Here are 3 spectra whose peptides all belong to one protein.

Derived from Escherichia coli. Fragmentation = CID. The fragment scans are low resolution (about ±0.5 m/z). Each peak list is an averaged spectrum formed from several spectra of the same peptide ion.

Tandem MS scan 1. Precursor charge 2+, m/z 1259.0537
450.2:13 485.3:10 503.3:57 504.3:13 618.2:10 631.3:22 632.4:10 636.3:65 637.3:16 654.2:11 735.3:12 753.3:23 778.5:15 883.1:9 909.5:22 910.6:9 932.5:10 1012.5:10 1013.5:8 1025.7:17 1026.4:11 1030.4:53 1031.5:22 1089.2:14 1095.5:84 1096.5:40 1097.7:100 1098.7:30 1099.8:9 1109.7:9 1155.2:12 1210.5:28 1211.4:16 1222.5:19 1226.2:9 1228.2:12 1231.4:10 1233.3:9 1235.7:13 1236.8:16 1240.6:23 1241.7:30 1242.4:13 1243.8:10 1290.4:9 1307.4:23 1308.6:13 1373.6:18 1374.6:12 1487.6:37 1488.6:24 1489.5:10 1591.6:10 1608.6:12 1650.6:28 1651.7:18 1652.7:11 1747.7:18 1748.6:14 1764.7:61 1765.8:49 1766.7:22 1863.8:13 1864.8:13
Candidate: Q(-17.03)PDGSWVNYNYDWMFKPGAMK
Assignment confidence: high, 99%
Competing matches: n/a
Assigned peaks: 1097.7 [y_18^2+], 1095.5 [y_9], 636.3 [b_6-H2O], 1764.7 [y_14], 503.3 [y_5], 1030.4 [b_9], 1765.8 [y_14 isotope], 1096.5 [y_9 isotope], 1487.6 [y_12], 1210.5 [y_10], 1650.6 [y_13], 1488.6 [y_12 isotope], 753.3 [b_7], 1307.4 [b_11], 631.3 [y_6], 909.5 [y_8], 1031.5 [b_9 isotope], 1373.6 [y_11], 1651.7 [y_13 isotope], 1747.7 [y_14-NH3], 1025.7 [y_16^2+], 637.3 [b_6-H2O isotope], 1211.4 [y_10 isotope], 778.5 [y_7], 1748.6 [y_14-NH3 isotope], 1863.8 [y_15], 1864.8 [y_15 isotope], 504.3 [y_5 isotope], 1308.6 [b_11 isotope], 450.2 [b_5-H2O], 1155.2 [y_19^2+], 735.3 [b_7-H2O], 1374.6 [y_11 isotope], 1608.6 [b_13], 654.2 [b_6], 1591.6 [b_13-NH3], 485.3 [y_5-H2O], 932.5 [y_15^2+], 632.4 [y_6 isotope], 1012.5 [b_9-H2O], 910.6 [y_8 isotope], 883.1 [y_14^2+], 1290.4 [b_11-NH3]

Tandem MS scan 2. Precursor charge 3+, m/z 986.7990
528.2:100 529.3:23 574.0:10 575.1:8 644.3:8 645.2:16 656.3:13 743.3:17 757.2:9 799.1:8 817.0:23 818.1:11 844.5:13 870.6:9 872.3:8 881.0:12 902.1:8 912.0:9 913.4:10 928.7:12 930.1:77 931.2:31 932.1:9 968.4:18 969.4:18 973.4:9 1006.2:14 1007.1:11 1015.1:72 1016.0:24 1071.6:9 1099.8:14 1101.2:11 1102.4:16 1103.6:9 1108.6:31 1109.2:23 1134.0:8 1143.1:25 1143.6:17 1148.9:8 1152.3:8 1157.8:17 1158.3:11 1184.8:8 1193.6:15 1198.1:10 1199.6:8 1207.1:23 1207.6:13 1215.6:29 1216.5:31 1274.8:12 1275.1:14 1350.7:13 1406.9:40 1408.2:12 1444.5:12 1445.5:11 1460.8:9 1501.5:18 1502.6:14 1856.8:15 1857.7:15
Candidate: Q(-17.03)VAEYADGIGPDYHMLIEETSQPGNIK
Assignment confidence: high, 99%
Competing matches: n/a
Assigned peaks: 528.2 [y_5], 1015.1 [y_18^2+], 1406.9 [b_26^2+], 1216.5 [b_22^2+], 1108.6 [b_20^2+], 1215.6 [y_11], 1143.1 [b_21-H2O^2+], 529.3 [y_5 isotope], 1207.1 [b_22-H2O^2+], 969.4 [b_10-H2O], 743.3 [y_7], 1157.8 [y_21^2+], 1102.4 [y_10], 645.2 [b_6], 1856.8 [b_17], 1857.7 [b_17 isotope], 1275.1 [y_23^2+], 844.5 [y_8], 656.3 [y_6], 928.7 [b_17^2+ or y_16-H2O^2+], 1103.6 [y_10 isotope], 973.4 [y_9], 1071.6 [y_19^2+], 872.3 [b_16^2+], 1152.3 [b_21^2+], 1199.6 [b_12]

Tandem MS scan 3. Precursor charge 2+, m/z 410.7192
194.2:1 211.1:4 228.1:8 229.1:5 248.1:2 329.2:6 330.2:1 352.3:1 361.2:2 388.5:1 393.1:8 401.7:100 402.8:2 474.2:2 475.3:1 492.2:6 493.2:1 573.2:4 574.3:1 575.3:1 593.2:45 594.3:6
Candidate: VQTYPGR
Assignment confidence: high, 98%
Competing matches: n/a
Assigned peaks: 401.7 [parent-H2O^2+], 593.2 [y_5], 228.1 [b_2], 594.3 [y_5 isotope], 211.1 [b_2-NH3]

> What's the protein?
Glycerophosphodiester phosphodiesterase, periplasmic (glpQ, P09394).

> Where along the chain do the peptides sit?
VQTYPGR (129-135), QPDGSWVNYNYDWMFKPGAMK (248-268), QVAEYADGIGPDYHMLIEETSQPGNIK (269-295).

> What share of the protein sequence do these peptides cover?
A total of 55 of 358 residues (15%).